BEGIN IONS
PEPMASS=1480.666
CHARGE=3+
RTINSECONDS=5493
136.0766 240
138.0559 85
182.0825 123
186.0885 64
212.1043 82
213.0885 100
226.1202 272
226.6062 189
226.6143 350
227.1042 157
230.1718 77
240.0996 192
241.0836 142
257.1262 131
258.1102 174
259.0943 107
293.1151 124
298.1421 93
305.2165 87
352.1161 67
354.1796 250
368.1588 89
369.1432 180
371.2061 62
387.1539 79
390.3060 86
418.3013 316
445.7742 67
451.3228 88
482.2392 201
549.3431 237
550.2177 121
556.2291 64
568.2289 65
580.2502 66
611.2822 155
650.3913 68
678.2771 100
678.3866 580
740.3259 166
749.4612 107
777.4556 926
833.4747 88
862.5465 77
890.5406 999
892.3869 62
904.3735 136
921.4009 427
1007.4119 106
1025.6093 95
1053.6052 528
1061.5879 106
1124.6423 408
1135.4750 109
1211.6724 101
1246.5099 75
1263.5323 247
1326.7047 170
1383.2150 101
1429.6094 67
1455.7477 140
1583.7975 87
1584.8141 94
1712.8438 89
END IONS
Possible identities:
#1 [TMTpro]-LMEVLYASDEQEGQTEEPEAEEQAHDQQPQQQEEY: high
Molecular formula: C180[13C]7H280N46[15N]2O75S | Calculated monoisotopic mass: 4438.9468 Da | Explained intensity: 82% | From protein: Microtubule-associated protein RP/EB family member 2 (Mapre2, Q8R001) | Position in protein: 292-326 | Measured neutral mass: 4438.976 Da
Fragment ions: 136.0766 -> imm Y, 182.0825 -> y_1, 186.0885 -> internal GQ, 226.1202 -> internal QP, 227.1042 -> internal EP, 240.0996 -> internal EQ-H2O, 241.0836 -> internal EE-H2O, 257.1262 -> internal QQ, 258.1102 -> internal EQ, 259.0943 -> internal EE, 293.1151 -> y_2-H2O, 298.1421 -> internal PEA, 305.2165 -> whole tag, 354.1796 -> internal QQP, 369.1432 -> internal EQE-H2O, 387.1539 -> internal EQE, 390.3060 -> a_1, 418.3013 -> b_1, 482.2392 -> internal QQPQ, 549.3431 -> b_2, 550.2177 -> y_4-H2O, 556.2291 -> internal PEAEE, 568.2289 -> y_4, 611.2822 -> internal PQQQE, 650.3913 -> a_3, 678.2771 -> y_5-H2O, 678.3866 -> b_3, 740.3259 -> internal PQQQEE, 749.4612 -> a_4, 777.4556 -> b_4, 862.5465 -> a_5, 890.5406 -> b_5, 904.3735 -> y_7-NH3, 921.4009 -> y_7, 1025.6093 -> a_6, 1053.6052 -> b_6, 1124.6423 -> b_7, 1211.6724 -> b_8, 1263.5323 -> y_21-NH3++, 1326.7047 -> b_9, 1429.6094 -> y_11, 1455.7477 -> b_10, 1583.7975 -> b_11, 1584.8141 -> b_11 isotope, 1712.8438 -> b_12

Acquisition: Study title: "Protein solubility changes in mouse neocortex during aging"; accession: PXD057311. Taxon: Mus musculus. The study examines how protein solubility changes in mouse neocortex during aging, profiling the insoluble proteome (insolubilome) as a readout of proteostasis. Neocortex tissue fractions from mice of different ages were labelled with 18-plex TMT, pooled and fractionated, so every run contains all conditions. The sample: run type: fraction series; material: neocortex; fraction: basic pH fraction 54. The protease used was trypsin. Acquisition details: instrument Orbitrap Exploris 480, fragmentation HCD.